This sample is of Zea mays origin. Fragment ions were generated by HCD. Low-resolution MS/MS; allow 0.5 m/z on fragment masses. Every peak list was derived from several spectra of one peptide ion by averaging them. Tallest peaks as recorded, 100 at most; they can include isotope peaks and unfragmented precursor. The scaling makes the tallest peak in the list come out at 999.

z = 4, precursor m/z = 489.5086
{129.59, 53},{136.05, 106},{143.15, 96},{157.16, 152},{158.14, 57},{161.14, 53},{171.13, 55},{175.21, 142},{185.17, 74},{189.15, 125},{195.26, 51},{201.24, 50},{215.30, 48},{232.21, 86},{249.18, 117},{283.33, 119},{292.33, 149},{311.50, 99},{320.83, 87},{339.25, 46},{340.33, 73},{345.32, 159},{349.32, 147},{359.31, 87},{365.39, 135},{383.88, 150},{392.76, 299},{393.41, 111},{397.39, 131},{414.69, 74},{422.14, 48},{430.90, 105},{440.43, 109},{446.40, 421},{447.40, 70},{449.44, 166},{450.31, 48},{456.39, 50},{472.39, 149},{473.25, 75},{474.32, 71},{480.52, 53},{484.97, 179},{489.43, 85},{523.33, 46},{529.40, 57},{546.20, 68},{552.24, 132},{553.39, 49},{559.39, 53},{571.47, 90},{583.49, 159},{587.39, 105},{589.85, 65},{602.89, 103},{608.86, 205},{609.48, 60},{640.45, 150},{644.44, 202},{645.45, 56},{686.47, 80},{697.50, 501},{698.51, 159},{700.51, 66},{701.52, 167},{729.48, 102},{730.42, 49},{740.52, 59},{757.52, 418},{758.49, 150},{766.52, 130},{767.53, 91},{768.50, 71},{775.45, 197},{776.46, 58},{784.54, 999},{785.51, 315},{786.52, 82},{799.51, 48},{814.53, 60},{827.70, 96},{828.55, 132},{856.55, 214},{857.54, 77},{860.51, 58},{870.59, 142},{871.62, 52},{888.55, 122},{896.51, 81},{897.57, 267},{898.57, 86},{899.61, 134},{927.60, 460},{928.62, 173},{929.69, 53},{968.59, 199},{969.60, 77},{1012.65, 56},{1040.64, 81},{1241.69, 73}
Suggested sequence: MGLSDRDIVALSGGHTLGR
Match probability: 99%
Mods: none
Elemental formula: C81H139N27O27S
Explained intensity: 52%
Assigned peaks: 784.54 y8, 697.50 y7, 446.40 y4, 757.52 b7-H2O, 785.51 y8 13C, 392.76 y8^2, 897.57 y9, 968.59 y10, 775.45 b7, 484.97 y10^2 or y14^3, 449.44 y9^2, 698.51 y7 13C, 583.49 y5, 345.32 y3, 157.16 y1-H2O, 758.49 b7-H2O 13C, 640.45 y6, 292.33 y5^2, 349.32 y7^2, 175.21 y1, 870.59 b8-H2O, 766.52 y8-H2O, 189.15 b2, 888.55 b8, 827.70 y16^2, 320.83 y6^2, 898.57 y9 13C, 232.21 y2, 1040.64 b10-H2O, 1241.69 b12-NH3, 447.40 y4 13C, 860.51 a8, 776.46 b7 13C, 171.13 b2-H2O, 161.14 a2, 871.62 b8-H2O 13C